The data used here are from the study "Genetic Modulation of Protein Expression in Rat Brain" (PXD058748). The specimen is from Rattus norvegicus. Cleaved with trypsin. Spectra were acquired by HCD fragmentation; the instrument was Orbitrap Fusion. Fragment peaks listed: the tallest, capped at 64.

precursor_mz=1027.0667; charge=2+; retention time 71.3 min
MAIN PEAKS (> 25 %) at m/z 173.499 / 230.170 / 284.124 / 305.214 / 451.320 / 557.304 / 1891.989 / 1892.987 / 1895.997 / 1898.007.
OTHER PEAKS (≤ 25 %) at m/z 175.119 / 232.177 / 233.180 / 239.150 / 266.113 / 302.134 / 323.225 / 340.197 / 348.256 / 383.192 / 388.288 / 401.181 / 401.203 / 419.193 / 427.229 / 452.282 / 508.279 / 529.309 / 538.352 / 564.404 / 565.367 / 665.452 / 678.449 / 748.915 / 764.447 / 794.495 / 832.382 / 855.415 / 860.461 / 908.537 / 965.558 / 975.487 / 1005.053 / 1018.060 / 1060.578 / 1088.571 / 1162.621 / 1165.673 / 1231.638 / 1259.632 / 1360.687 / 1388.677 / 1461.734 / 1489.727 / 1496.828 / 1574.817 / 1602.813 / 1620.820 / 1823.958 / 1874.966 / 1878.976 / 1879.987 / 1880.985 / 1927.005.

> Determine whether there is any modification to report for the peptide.
Yes, the peptide carries acetylation on the N-terminus and a TMTpro tag on K16.

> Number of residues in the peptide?
Number of residues: 16.

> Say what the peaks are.
451.320 -> y1; 557.304 -> b5; 305.214 -> tag ion; 284.124 -> b3-H2O; 564.404 -> y2; 383.192 -> b4-H2O; 665.452 -> y3; 1388.677 -> b13; 1018.060 -> p-H2O++; 1496.828 -> y11; 1574.817 -> a15; 965.558 -> y6; 1360.687 -> a13; 1165.673 -> y8; 1602.813 -> b15; 529.309 -> a5; 794.495 -> y4; 401.203 -> b4; 748.915 -> y11++; 1489.727 -> b14; 302.134 -> b3; 1461.734 -> a14; 975.487 -> b9; 1088.571 -> b10; 908.537 -> y5; 1060.578 -> a10; 1231.638 -> a12; 419.193 -> int PSFS; 1259.632 -> b12

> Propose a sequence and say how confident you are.
(ac)-ASTVRPSFSLGNETLK(tmtpro)
Posterior probability: 99%

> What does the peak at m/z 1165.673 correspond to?
That peak, m/z 1165.673, is y8: the last 8 residues (SLGNETLK), charge 1+.

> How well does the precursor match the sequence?
Error +0.6 ppm vs. calculated m/z 1027.0661.

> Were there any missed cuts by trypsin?
No.